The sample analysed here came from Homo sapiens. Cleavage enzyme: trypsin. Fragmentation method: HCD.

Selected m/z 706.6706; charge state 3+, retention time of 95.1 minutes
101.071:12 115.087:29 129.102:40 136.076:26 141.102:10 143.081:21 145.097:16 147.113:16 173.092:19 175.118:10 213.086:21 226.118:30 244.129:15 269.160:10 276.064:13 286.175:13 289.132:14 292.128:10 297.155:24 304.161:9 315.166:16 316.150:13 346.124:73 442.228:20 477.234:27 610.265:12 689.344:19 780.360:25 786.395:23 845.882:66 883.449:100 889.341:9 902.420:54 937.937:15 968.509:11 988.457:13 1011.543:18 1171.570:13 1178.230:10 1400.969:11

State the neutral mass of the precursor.
2116.990 Da, calculated as (m/z − 1.00728) × 3.

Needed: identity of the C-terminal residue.
Lysine, written K.

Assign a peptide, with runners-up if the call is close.
AATAIMC(cam)DLC(cam)KPPPQESTK - near certain

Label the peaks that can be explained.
{"imm(Q)": 101.071, "a2": 115.087, "y1-H2O": 129.102, "b2": 143.081, "int. AT-CO": 145.097, "y1": 147.113, "int. AT": 173.092, "b3-H2O": 226.118, "b3": 244.129, "int. C(cam)D": 276.064, "int. TAI": 286.175, "int. C(cam)K": 289.132, "b4-H2O": 297.155, "b4": 315.166, "y8^2": 442.228, "y6": 689.344, "y13^2": 780.360, "y7": 786.395, "y14^2": 845.882, "y8": 883.449, "y15^2": 902.420, "y16^2": 937.937, "y17^2": 988.457, "y9": 1011.543, "y10": 1171.570}

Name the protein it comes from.
E3 ubiquitin-protein ligase TRIM36 (TRIM36, Q9NQ86), residues 151 to 169.

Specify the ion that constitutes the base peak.
You are looking at y8 at m/z 883.449, which corresponds to the last 8 residues (PPPQESTK), charge 1+.

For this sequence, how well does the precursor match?
Error in ppm: -2.6 (calculated m/z 706.6725).

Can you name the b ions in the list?
b2, b3 and b4.